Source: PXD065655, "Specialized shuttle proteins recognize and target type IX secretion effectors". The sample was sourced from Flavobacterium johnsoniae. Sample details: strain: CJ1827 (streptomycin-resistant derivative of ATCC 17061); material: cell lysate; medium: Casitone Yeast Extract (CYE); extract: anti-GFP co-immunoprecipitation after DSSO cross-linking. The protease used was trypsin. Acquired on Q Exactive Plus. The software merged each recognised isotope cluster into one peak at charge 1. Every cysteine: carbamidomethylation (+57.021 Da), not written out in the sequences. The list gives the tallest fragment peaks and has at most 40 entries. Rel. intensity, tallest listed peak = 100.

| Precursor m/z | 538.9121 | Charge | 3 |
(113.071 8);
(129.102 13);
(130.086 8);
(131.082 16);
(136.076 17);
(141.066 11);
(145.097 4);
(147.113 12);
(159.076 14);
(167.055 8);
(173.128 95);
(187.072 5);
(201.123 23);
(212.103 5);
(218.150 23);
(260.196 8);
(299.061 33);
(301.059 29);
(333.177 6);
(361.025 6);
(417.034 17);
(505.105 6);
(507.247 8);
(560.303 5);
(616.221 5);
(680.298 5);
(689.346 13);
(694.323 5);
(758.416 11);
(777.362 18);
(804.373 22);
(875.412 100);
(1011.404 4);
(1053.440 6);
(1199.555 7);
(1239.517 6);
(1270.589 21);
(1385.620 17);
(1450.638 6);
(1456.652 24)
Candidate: GTADAGEHVSDEIDAK
Estimated probability: 99%
Mods: none
Elemental formula: C65H103N19O29
Calculated monoisotopic mass: 1613.7169 Da
Precursor error: -1.5 ppm
Backbone bonds with an ion: 9 of 15
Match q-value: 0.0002
Neutral mass: 1613.714 Da
Order taken from the database: G1-T2, G6-E7, H8-V9, S10-I13
Interpreted peaks:
129.10  y1-18
130.09  y1-17
131.08  a2
141.07  b2-18
147.11  y1
159.08  b2
201.12  y2-17
212.10  b3-18
218.15  y2
333.18  y3
507.25  y9^2+
777.36  y7
1199.56  y11
1270.59  y12
1385.62  y13
1456.65  y14